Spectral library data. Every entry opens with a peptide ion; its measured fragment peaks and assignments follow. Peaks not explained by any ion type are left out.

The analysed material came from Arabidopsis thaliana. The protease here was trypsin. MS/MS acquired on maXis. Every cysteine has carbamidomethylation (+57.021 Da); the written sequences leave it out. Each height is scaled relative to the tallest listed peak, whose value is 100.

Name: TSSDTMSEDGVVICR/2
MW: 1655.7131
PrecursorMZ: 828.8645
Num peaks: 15
335.150 26 y2
389.130 9 internal SEDG
391.142 12 b4
448.232 26 y3
474.177 17 b5-H2O
492.195 20 b5
547.303 69 y4
646.368 9 y5
703.393 38 y6
818.417 57 y7
819.859 23 parent-H2O^2+
1034.491 100 y9
1165.536 49 y10
1191.472 8 b12-H2O
1266.579 35 y11
Conf.: high